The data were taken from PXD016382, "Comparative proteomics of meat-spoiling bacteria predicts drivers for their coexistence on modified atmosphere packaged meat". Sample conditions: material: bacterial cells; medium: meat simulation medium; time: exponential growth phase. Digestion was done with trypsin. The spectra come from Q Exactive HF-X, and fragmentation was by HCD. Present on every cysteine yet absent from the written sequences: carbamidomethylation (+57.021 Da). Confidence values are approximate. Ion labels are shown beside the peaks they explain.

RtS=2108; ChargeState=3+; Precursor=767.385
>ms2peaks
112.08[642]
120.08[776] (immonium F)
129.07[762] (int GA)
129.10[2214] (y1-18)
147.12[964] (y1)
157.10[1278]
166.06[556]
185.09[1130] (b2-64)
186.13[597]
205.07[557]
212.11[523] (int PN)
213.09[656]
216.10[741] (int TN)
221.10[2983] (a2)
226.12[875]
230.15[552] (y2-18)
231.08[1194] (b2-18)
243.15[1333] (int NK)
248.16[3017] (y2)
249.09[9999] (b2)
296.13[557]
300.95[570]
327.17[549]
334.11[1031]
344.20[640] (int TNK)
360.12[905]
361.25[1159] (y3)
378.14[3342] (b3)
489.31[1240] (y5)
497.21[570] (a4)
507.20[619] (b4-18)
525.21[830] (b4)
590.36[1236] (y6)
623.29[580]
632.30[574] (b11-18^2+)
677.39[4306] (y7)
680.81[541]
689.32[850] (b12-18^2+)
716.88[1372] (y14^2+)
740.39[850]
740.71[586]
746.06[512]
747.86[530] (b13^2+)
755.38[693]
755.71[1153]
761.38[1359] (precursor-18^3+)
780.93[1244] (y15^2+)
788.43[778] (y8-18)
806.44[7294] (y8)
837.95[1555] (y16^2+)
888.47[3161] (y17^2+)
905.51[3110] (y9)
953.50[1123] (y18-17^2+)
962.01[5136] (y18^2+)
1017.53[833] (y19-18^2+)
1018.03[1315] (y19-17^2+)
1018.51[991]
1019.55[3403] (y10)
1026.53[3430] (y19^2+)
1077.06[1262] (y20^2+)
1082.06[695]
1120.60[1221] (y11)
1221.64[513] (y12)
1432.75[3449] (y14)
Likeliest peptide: M[+15.9949]TEFTNKPNTTNVESTGAITK
How sure: 0.99
Other possibilities: -
Mods: oxidation on M1
Molecular formula: C96H158N26O37S
Calculated monoisotopic mass: 2299.1002 Da
Bonds covered: 18 of 20
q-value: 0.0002
Neutral mass: 2299.133 Da
Residues the ladder does not order: P8-N9, G17-A18